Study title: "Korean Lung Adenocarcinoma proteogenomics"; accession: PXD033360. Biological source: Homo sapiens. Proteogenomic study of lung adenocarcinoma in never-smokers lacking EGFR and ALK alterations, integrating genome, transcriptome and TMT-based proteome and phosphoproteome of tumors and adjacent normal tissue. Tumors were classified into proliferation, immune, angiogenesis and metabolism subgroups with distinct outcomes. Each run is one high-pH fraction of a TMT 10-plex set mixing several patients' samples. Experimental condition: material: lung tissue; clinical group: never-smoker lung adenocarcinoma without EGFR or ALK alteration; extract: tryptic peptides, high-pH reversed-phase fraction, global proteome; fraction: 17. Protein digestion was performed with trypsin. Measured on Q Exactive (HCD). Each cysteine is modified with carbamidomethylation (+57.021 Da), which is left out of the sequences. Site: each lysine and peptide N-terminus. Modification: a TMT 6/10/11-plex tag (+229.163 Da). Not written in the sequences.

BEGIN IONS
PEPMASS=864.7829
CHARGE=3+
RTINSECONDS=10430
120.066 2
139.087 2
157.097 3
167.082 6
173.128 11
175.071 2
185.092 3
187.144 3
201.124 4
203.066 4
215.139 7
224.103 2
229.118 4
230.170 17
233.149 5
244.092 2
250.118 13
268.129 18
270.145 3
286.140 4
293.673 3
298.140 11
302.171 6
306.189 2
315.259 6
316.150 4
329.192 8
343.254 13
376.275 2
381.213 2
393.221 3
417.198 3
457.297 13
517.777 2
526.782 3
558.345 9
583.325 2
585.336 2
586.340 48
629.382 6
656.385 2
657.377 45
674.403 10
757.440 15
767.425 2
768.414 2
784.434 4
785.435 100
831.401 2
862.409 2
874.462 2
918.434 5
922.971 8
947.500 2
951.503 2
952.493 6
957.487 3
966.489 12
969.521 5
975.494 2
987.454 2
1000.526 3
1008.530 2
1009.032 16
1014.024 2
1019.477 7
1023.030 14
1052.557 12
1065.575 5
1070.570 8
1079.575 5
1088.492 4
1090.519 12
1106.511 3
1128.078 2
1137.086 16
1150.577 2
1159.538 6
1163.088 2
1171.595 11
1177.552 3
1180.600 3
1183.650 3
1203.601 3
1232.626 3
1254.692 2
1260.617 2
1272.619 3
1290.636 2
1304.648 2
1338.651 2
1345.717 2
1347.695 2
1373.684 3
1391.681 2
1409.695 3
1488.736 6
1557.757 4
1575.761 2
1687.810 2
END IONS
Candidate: LNEAQPSTIATSMRDSLIDSLT
How sure: confident
Also possible: -
Modified residues: only the fixed ones; Calculated mass: 2591.3315 Da; Explained intensity: 73%; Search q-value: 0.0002; Species: Homo sapiens; Observed mass: 2591.327 Da; Residues the ladder does not order: P6-S7, T11-S12, M13-D15
Annotated peaks:
120.066: y1
157.097: int. PS-CO
167.082: int. PS-H2O
173.128: int. SL-CO
175.071: int. DS-CO
185.092: int. PS
201.124: int. SL
203.066: int. DS
215.139: y2-H2O
229.118: int. ID
230.170: intact tag
233.149: y2
244.092: int. NE
268.129: int. PST-H2O
286.140: int. PST
298.140: int. DSL-H2O
302.171: y3-H2O
315.259: a1
316.150: int. DSL
343.254: b1
417.198: y4-H2O
457.297: b2
558.345: a3
586.340: b3
629.382: a4
657.377: b4
757.440: a5
767.425: b5-H2O
768.414: b5-NH3
785.435: b5
922.971: b15 2+
951.503: b7-H2O
952.493: b7-NH3
957.487: b16-H2O 2+
966.489: b16 2+
969.521: b7
1014.024: b17-H2O 2+
1023.030: b17 2+
1052.557: b8-H2O
1070.570: b8
1079.575: b18 2+
1128.078: b19-H2O 2+
1137.086: b19 2+
1150.577: y10
1171.595: b20-H2O 2+
1180.600: b20 2+
1183.650: b9
1254.692: b10
1338.651: y12
1391.681: y13-H2O
1409.695: y13